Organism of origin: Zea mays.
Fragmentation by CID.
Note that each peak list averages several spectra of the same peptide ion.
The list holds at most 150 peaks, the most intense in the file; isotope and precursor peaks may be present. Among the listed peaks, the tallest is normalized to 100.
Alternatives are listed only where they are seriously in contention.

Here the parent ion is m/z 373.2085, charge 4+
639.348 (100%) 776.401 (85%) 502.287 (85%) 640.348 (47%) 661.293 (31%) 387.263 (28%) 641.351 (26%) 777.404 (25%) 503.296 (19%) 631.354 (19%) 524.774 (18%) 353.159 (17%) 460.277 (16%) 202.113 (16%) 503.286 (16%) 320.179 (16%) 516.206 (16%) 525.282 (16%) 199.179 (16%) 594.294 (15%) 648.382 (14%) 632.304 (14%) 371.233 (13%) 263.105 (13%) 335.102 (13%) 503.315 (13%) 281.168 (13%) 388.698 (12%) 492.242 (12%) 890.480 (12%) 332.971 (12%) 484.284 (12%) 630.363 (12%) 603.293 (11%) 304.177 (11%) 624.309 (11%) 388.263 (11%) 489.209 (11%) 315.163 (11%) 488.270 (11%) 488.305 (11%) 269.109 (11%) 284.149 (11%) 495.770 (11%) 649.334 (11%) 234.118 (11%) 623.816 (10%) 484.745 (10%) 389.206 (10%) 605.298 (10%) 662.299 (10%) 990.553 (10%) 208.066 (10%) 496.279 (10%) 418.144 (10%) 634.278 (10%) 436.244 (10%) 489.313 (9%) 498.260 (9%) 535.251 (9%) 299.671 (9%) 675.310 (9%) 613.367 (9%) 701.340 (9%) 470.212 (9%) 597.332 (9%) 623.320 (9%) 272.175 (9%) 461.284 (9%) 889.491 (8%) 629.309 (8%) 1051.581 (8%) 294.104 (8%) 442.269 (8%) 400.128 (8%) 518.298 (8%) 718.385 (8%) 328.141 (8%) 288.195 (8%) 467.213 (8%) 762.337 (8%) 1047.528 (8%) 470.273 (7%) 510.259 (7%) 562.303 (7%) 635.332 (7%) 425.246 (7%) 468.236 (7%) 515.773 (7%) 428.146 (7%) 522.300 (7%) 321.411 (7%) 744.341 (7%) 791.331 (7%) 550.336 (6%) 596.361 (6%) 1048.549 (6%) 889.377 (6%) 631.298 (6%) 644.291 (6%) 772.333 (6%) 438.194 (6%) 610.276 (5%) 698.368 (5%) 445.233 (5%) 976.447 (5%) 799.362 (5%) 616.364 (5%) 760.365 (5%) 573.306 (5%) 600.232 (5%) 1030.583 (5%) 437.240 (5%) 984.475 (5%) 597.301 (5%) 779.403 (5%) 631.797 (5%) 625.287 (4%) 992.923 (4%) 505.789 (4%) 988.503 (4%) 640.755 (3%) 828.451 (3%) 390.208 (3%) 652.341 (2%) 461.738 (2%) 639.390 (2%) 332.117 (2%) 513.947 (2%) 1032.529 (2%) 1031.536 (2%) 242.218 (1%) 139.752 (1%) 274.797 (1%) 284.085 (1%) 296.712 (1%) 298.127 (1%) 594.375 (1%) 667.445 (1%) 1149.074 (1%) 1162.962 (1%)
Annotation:
- y2 +IR, 288.20
- y3 +V, 387.26
- y4 +D, 502.29
- y5 +H, 639.35
- y5(2+), 320.18
- y6 +H, 776.40
- y6(2+), 388.70
- y7 +L, 889.49
- y7(2+), 445.23
- y8 +T, 990.55
- y8(2+), 495.77
- y9 +G, 1047.53
- y11(2+) +SE, 632.30
- b9, 988.50
- y4-H2O, 484.28
- y7-H2O(2+), 436.24
- y9-NH3(2+), 515.77
- y11-H2O(2+), 623.32
- y11-NH3(2+), 623.82
- b4-H2O, 425.25
- b12-H2O(2+), 649.33
- a2, 199.18
- internal HHDV, 489.21
- y3 13C, 388.26
- y6(2+) 13C, 389.21
- y8(2+) 13C, 496.28
- y4 13C, 503.29
- y4 13C, 503.30
- y11-NH3(2+) 13C, 624.31
- y5 13C, 640.35
- y5 13C2, 641.35
- y6 13C, 777.40
Rank 1: LISEGTLHHDVIR
P(correct): 0.99
Alternatives: n/a
Molecular formula: C65H108N20O20 | Intensity explained: 44% | Bonds covered: 9 of 12 | Order taken from the database: S3-E4, I12-R13